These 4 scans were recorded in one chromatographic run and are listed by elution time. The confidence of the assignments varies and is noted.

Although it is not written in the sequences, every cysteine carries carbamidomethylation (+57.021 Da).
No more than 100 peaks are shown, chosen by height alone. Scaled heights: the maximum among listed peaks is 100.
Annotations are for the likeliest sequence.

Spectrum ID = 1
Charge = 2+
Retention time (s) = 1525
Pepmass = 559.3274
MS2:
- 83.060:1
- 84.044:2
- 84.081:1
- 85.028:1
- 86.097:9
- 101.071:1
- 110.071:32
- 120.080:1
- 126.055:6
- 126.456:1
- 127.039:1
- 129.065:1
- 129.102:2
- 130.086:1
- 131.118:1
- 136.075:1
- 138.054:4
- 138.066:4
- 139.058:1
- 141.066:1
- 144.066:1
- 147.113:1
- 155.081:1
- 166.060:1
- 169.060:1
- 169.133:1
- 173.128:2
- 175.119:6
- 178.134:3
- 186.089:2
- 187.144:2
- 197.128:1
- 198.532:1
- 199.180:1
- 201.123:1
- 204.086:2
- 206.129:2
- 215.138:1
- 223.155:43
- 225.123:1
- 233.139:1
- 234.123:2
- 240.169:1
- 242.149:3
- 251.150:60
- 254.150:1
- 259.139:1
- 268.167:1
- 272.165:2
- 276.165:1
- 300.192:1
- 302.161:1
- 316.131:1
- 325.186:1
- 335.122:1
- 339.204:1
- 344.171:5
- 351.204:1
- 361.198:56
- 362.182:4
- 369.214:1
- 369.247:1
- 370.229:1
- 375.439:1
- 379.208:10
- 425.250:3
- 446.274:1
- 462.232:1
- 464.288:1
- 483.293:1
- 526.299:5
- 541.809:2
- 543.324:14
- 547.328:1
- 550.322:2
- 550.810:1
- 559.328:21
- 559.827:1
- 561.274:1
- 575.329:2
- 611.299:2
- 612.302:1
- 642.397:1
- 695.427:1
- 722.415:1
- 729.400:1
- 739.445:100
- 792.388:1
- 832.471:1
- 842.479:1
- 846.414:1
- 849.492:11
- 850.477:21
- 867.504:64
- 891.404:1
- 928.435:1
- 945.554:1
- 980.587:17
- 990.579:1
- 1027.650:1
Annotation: y1 +R (175.119); y2 +T (276.165); y4 +GI (446.274); y5 +P (543.324); y5^2+ (272.165); y6 +V (642.397); y7 +P (739.445); y7^2+ (370.229); y8 +Q (867.504); y9 +L (980.587); b2 +HL (251.150); b3 +Q (379.208); b5 +PV (575.329); b7 +PG (729.400); b8 +I (842.479); y2-17 (259.139); y5-17 (526.299); y7-17 (722.415); y8-18 (849.492); y8-17 (850.477); y8-18^2+ (425.250); b2-18 (233.139); b3-18 (361.198); b3-17 (362.182); a2 (223.155); prec-18^2+ (550.322); prec-17^2+ (550.810); prec^2+ (559.328); internal-PG (155.081); internal-PV-28 (169.133); internal-IT-28 (187.144); internal-PV (197.128); internal-IT (215.138); internal-LQ (242.149); internal-VPG (254.150); internal-PGI (268.167); internal-QPV (325.186); internal-LQP (339.204); internal-PVPG (351.204); internal-PGIT (369.214); internal-PVPGI (464.288); immonium Q-17 (84.044); immonium L/I (86.097); immonium Q (101.071); immonium H (110.071); prec^2+ M+1 (559.827)
Assignment: HLQPVPGITR
Confidence: confident
Mods: none | Molecular formula: C50H84N16O13 | Mass error: -0.1 ppm | Matched intensity: 88% | Protein: Nascent polypeptide-associated complex subunit alpha (SMACR_01320, A0A8S8ZSP6)

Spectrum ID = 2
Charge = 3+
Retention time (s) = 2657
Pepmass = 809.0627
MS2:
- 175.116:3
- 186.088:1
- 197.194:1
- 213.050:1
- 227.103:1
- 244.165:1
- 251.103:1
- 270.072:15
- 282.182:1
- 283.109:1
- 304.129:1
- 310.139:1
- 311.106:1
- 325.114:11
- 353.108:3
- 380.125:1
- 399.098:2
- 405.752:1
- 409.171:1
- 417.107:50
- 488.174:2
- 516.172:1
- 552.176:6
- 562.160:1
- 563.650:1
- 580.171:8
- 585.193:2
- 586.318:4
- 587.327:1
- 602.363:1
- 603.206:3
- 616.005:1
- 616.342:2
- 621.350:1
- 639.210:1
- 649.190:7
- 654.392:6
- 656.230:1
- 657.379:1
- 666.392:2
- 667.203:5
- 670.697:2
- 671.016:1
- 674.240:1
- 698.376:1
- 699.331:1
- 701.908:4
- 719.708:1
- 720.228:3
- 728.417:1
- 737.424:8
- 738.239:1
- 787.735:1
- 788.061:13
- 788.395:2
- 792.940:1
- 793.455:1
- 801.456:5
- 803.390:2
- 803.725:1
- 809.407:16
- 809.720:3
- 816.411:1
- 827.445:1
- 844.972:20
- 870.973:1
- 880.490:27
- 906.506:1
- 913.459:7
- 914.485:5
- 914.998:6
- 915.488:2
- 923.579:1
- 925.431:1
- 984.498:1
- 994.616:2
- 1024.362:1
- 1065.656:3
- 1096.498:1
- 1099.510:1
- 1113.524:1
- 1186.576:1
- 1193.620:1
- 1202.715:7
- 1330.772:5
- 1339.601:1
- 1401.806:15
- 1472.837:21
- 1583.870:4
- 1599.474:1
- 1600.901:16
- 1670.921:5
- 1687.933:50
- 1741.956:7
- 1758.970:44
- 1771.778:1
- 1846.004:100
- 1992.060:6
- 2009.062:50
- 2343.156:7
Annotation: y6 (654.392); y7^2+ +R (405.752); y8 +L (923.579); y9 +A (994.616); y10 +A (1065.656); y11 +H (1202.715); y12 +Q (1330.772); y13 +A (1401.806); y14 +A (1472.837); y15 +Q (1600.901); y16 +S (1687.933); y17 +A (1758.970); y18 +S (1846.004); y19 +Y (2009.062); b2 +DN(-17.03) (213.050); b3 +G (270.072); b4 +M(+15.99) (417.107); b5 +Y (580.171); b6 +S (667.203); b7 +A (738.239); b10 +SQA (1024.362); b17 (1771.778); y12-17^2+ (657.379); y14-17^2+ (728.417); y15-17 (1583.870); y16-17 (1670.921); y17-17 (1741.956); b4-64 (353.108); b4-18 (399.098); b5-64 (516.172); b5-18 (562.160); b6-64 (603.206); b6-18 (649.190); b7-64 (674.240); b7-18 (720.228); a5 (552.176); a6 (639.210); prec-17^3+ (803.390); internal-YS (251.103); internal-PLA (282.182); internal-M(+15.99)Y-28 (283.109); internal-M(+15.99)Y (311.106); internal-YSAS (409.171); prec-17^3+ M+1 (803.725)
Assignment: DN(-17.03)GM(+15.99)YSASQAAQHAALRPPLATR
Confidence: leaning

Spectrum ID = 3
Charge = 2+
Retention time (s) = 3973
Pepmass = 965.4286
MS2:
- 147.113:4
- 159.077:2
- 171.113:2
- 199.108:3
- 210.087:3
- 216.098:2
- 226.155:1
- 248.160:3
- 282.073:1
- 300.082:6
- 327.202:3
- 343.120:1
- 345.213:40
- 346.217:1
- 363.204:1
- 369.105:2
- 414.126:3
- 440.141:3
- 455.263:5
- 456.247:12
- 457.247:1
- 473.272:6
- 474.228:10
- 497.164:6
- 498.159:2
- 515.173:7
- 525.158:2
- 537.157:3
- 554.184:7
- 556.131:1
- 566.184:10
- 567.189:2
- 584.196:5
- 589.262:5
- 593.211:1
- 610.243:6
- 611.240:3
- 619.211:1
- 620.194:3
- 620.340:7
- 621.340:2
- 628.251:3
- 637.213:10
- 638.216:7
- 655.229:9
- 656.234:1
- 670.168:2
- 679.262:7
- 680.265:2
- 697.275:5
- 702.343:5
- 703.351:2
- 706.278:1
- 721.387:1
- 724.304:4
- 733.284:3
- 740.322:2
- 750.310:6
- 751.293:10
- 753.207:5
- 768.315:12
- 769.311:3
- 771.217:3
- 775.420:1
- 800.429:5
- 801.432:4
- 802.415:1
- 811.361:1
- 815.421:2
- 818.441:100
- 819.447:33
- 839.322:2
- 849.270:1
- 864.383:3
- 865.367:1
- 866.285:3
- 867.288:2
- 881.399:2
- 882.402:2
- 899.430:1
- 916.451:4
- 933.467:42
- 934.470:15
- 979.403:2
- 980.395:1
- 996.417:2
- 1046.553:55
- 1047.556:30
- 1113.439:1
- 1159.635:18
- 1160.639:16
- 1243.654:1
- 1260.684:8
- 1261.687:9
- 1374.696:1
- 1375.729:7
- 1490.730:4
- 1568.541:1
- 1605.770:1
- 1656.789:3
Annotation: y1 +K (147.113); y2 +T (248.160); y3 +P (345.213); y4 +Q (473.272); y5 +F (620.340); y6 +T (721.387); y7 +P (818.441); y8 +D (933.467); y9 +L (1046.553); y10 +I (1159.635); y11 +T (1260.684); b2 +AS (159.077); b5 +S(+79.97)DD (556.131); b6 +N (670.168); b7 +T (771.217); y3-18 (327.202); y4-18 (455.263); y4-17 (456.247); y7-18 (800.429); y11-17 (1243.654); b7-18 (753.207); b8-18 (866.285); internal-PT-28 (171.113); internal-PT (199.108); internal-NT (216.098); y3 M+1 (346.217); y4-17 M+1 (457.247); y5 M+1 (621.340); y7-18 M+1 (801.432); y7 M+1 (819.447); b8-18 M+1 (867.288); y8 M+1 (934.470); y9 M+1 (1047.556); y10 M+1 (1160.639); y11 M+1 (1261.687)
Assignment: ASS(+79.97)DDNTILDPTFQPTK
Confidence: fairly confident
Competing matches: AS(+79.97)SDDNTILDPTFQPTK (doubtful)
Mods: phosphorylation on S3 | Molecular formula: C79H125N20O34P | Mass error: +1.1 ppm | Matched intensity: 66% | Protein: 26S proteasome regulatory subunit RPN2 (SMACR_08623, A0A8S8ZDR2)

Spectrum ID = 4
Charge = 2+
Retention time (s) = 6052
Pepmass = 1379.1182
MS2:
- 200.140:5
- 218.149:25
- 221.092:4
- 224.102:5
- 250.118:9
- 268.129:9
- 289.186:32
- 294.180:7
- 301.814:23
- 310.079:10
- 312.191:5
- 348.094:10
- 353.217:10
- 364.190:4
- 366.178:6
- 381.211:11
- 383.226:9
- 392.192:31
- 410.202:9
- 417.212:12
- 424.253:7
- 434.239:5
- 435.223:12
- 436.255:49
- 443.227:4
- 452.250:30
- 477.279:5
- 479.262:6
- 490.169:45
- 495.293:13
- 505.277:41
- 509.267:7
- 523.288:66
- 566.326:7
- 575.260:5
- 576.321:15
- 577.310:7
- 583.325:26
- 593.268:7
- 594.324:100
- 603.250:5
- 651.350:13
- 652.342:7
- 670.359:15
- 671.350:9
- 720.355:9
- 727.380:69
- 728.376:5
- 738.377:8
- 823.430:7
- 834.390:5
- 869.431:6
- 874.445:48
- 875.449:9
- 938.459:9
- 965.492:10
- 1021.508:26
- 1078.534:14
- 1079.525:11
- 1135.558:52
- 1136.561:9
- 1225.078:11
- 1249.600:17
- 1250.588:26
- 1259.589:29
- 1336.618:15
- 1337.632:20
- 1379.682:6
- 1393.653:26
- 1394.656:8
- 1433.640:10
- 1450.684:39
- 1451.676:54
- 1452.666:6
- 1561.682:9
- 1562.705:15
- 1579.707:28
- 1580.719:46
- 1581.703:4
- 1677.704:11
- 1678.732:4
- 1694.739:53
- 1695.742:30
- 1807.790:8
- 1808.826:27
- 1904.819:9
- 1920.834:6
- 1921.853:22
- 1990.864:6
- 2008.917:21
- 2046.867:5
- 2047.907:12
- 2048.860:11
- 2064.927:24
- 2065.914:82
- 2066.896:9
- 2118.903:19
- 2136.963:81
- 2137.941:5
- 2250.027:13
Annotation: y2 +AK (218.149); y3 +A (289.186); y4 +F (436.255); y5 +F (583.325); y6 +S (670.359); y7 +G (727.380); y8 +F (874.445); y9 +F (1021.508); y10 +G (1078.534); y11 +G (1135.558); y12 +N (1249.600); y13 +S (1336.618); y14 +G (1393.653); y15 +G (1450.684); y16 +E (1579.707); y17 +D (1694.739); y19 +NL (1921.853); y20 +S (2008.917); y21 +G (2065.914); y22 +A (2136.963); y23 +L (2250.027); b3 +AAS(+79.97) (310.079); y2-18 (200.140); y6-18 (652.342); y15-17 (1433.640); y16-18 (1561.682); y16-17 (1562.705); y17-17 (1677.704); y19-17 (1904.819); y20-18 (1990.864); y21-18 (2047.907); b5-98 (410.202); b5-18 (490.169); b6-98 (523.288); b6-18 (603.250); b7-98 (594.324); b8-98 (651.350); b9-98 (738.377); b11-98 (965.492); internal-PTL-18 (294.180); internal-PTL (312.191); internal-FFA (366.178); internal-PTLA (383.226); y8 M+1 (875.449); y11 M+1 (1136.561); y13 M+1 (1337.632); y14 M+1 (1394.656); y15 M+1 (1451.676); y16 M+1 (1580.719); y17 M+1 (1695.742)
Assignment: AAS(+79.97)PTLAGSNLDEGGSNGGFFGSFFAAK
Confidence: confident
Mods: phosphorylation on S3 | Molecular formula: C119H174N31O43P | Mass error: +3.6 ppm | Matched intensity: 70% | Protein: Vacuolar protein sorting-associated protein 1 (SMACR_04485, A0A8S8ZX08)

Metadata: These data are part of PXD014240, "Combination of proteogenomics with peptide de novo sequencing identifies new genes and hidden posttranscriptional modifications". The sample was obtained from Sordaria macrospora. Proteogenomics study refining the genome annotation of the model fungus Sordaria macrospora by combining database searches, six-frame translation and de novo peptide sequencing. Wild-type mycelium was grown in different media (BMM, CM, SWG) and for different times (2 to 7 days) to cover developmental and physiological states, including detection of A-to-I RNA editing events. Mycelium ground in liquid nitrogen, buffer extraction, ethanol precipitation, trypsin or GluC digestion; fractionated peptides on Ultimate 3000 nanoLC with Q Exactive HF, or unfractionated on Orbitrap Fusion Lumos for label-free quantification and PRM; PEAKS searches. The sample: strain: R19027 (wild type); genotype: wild type; genome: PRJNA391581; material: mycelium; time: 7 days; medium: BMM liquid medium; method: trypsin digestion, pH 8. Enzyme used for proteolysis: trypsin.